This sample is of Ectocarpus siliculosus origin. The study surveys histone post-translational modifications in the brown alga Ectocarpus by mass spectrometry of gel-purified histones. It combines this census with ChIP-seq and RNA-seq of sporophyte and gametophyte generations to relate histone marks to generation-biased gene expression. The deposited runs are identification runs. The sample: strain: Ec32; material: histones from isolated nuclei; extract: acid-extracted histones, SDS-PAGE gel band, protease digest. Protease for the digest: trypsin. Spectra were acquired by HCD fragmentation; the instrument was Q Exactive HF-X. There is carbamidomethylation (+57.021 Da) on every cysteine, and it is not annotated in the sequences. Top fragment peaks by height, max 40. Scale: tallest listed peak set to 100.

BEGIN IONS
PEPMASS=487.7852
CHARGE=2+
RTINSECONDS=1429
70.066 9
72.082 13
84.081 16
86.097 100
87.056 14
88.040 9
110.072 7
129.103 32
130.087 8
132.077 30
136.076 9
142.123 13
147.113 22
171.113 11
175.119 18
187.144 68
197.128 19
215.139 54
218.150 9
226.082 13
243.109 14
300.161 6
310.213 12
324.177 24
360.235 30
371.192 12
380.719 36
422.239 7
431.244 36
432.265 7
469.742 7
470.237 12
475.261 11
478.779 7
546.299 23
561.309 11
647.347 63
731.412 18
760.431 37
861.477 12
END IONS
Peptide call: ITITADKGR (confident, 99%)
Modified residues: none
Calculated monoisotopic mass: 973.5556 Da
Precursor mass error: +0.2 ppm
Matched intensity: 68%
Backbone bonds with an ion: 7 of 8
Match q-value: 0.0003
Measured neutral mass: 973.556 Da
Order not shown by the fragments: K7-G8
Peak assignments:
  84.08 imm K-NH3
  86.10 imm L/I
  88.04 imm D
  175.12 y1+
  187.14 a2+
  197.13 b2-H2O+
  215.14 b2+
  310.21 b3-H2O+
  324.18 y6++
  360.24 y3+
  380.72 y7++
  422.24 y8-H2O++
  431.24 y8++
  475.26 y4+
  478.78 precursor-H2O++
  546.30 y5+
  647.35 y6+
  760.43 y7+
  861.48 y8+